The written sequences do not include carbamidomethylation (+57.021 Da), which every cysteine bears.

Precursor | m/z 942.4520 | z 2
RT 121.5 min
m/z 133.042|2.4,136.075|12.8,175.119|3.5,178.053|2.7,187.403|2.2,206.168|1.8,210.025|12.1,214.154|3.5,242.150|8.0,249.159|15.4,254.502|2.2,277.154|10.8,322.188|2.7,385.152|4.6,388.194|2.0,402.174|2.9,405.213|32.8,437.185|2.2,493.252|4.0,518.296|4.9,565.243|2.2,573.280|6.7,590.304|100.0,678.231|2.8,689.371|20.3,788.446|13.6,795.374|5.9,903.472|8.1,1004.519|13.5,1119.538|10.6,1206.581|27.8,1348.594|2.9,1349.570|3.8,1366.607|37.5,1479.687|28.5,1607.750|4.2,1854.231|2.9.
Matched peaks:
y1 +R: 175.119
y2 +F: 322.188
y4 +GN: 493.252
y5 +P: 590.304
y6 +V: 689.371
y7 +V: 788.446
y8 +D: 903.472
y9 +T: 1004.519
y10 +D: 1119.538
y11 +S: 1206.581
y12 +C: 1366.607
y13 +L: 1479.687
y14 +Q: 1607.750
b2 +YL: 277.154
b3 +Q: 405.213
b4 +L: 518.296
y5-NH3: 573.280
y12-H2O: 1348.594
y12-NH3: 1349.570
y14-H2O²⁺: 795.374
a2: 249.159
internal LQ-CO: 214.154
internal LQ: 242.150
immonium C(cam): 133.042
immonium Y: 136.075
Interpretation: YLQLCSDTDVVPGNFR [0.99]
Modifications: only the fixed ones
Chemical formula: C82H126N22O27S
Mass error: +0.6 ppm
Explained intensity: 90%
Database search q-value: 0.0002
Measured neutral mass: 1882.889 Da
Order not fixed by the main ion series: Y1-L2, G13-N14

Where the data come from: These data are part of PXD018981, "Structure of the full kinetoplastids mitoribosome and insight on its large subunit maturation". Organisms in this study: Leishmania tarentolae and Trypanosoma cruzi cruzi. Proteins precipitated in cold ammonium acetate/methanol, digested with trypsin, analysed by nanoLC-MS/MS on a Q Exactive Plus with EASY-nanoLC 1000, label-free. The peptides result from digestion with trypsin.